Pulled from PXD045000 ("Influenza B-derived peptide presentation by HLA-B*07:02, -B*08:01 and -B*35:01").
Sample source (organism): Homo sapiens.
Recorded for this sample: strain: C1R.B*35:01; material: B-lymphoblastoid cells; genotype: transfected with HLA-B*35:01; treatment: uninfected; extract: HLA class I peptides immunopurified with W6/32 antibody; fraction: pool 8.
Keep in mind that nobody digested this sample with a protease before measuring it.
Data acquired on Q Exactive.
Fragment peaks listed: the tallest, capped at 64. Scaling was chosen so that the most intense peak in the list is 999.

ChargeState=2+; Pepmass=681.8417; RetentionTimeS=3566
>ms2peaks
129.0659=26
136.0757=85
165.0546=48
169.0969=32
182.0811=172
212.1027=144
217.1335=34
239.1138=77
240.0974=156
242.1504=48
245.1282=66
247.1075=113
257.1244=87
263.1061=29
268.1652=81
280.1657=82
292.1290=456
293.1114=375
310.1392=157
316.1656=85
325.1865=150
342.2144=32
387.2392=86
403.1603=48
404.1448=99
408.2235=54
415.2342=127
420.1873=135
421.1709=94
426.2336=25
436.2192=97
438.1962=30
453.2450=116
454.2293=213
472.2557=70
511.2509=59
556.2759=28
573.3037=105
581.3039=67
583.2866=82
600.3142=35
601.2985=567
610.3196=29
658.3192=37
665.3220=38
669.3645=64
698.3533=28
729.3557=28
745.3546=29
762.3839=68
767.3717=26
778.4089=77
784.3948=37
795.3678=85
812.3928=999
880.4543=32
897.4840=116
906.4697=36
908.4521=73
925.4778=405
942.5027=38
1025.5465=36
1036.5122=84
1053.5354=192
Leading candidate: FPAVGEPNIQQY (0.98)
Modifications: none
Formula: C63H91N15O19
Mass error: +5.3 ppm
Explained intensity: 81%
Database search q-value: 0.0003
Measured neutral mass: 1361.669 Da
Peak identities: 182.0811 [y1 +Y]; 310.1392 [y2 +Q]; 438.1962 [y3 +Q]; 665.3220 [y5 +NI]; 762.3839 [y6 +P]; 245.1282 [b2 +FP]; 316.1656 [b3 +A]; 415.2342 [b4 +V]; 472.2557 [b5 +G]; 601.2985 [b6 +E]; 698.3533 [b7 +P]; 812.3928 [b8 +N]; 925.4778 [b9 +I]; 1053.5354 [b10 +Q]; 292.1290 [y2-H2O]; 293.1114 [y2-NH3]; 420.1873 [y3-H2O]; 421.1709 [y3-NH3]; 745.3546 [y6-NH3]; 583.2866 [b6-H2O]; 795.3678 [b8-NH3]; 908.4521 [b9-NH3]; 1036.5122 [b10-NH3]; 217.1335 [a2]; 387.2392 [a4]; 573.3037 [a6]; 784.3948 [a8]; 897.4840 [a9]; 1025.5465 [a10]; 169.0969 [PA internal]; 212.1027 [PN internal]; 242.1504 [IQ internal]; 257.1244 [QQ internal]; 268.1652 [PAV internal]; 325.1865 [PNI internal]; 453.2450 [PNIQ internal]; 454.2293 [EPNI internal]; 581.3039 [PNIQQ internal]; 136.0757 [imm. Y]